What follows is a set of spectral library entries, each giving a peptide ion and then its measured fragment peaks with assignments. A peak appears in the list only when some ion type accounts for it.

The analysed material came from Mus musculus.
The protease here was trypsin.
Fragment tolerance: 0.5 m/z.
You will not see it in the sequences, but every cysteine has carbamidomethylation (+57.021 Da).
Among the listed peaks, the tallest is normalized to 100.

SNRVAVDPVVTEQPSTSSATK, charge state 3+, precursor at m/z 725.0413
231.12 29 y2-NH3
341.10 20 b3-NH3 or y7 2+
519.27 32 b10 2+
594.20 20 y6
659.28 20 y13-NH3 2+ or y13-H2O 2+
742.25 93 b7
778.35 100 y8
779.33 56 y8 iso1
821.40 24 b8-H2O
908.37 31 y18 2+
920.50 34 b9-H2O
938.40 99 b9
939.55 31 b9 iso1
1267.56 17 b12
P(correct): 99%

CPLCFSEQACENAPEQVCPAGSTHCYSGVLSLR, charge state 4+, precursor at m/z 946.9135
175.12 22 y1
258.09 20 b2
371.15 65 b3
375.30 19 y3
531.21 24 b4
547.29 29 b9 2+
587.27 22 y5
678.31 25 b5
731.43 22 y7
740.27 32 y20 3+
765.30 19 b6
784.27 32 b13 2+
883.37 72 y16 2+
894.42 40 y8 or b7
932.89 29 y17 2+
996.95 20 y18 2+
1022.35 25 b8
1054.58 31 y9
1055.57 22 y9 iso1
1061.48 20 y19 2+
1093.49 62 b9
1094.45 39 b9 iso1
1109.55 100 y20 2+
1145.42 20 y21 2+
1191.65 22 y10
1436.70 25 y13
1604.79 73 y15
1605.77 70 y15 iso1
1764.76 20 y16 or y31 2+
P(correct): 99%

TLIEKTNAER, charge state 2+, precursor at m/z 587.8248
175.02 16 y1
187.12 100 a2
215.14 58 b2
424.15 9 y7 2+
480.76 14 y8 2+
489.11 9 y4
537.38 7 y9 2+
572.24 9 y5-H2O
578.78 3 parent-H2O 2+
590.23 39 y5
591.06 7 y5 iso1
718.39 24 y6
719.30 8 y6 iso1
829.50 5 y7-H2O
830.44 6 y7-NH3
847.43 50 y7
848.45 27 y7 iso1
960.50 35 y8
961.44 27 y8 iso1
P(correct): 99%

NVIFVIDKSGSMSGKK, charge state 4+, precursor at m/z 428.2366
147.12 20 y1
186.12 100 a2
214.19 20 b2
275.24 18 y2
327.09 7 b3
332.25 9 y3
419.27 24 y4
455.09 12 y9 2+
512.65 17 y10 2+
694.35 17 y7
781.32 38 y8
909.37 7 y9
1024.51 11 y10
1025.66 6 y10 iso1
P(correct): 99%

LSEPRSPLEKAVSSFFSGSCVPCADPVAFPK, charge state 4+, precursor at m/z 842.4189
147.08 7 y1
227.13 7 y2-NH3
244.16 23 y2
312.19 8 b3-H2O
391.25 11 y3
551.29 45 y10 2+
654.34 8 b12 2+
658.41 34 y6
659.36 13 y6 iso1
773.39 9 y7
806.10 10 b15-H2O 2+
814.90 13 b15 2+
844.54 15 y8
880.51 10 b8
888.46 11 b16 2+
932.48 7 b17 2+
1004.57 15 y9
1005.48 8 y9 iso1
1009.58 14 b9
1010.54 8 b9 iso1
1083.58 9 y10-H2O
1084.07 13 b20 2+
1101.59 100 y10
1102.58 62 y10 iso1
1200.69 7 y11
P(correct): 99%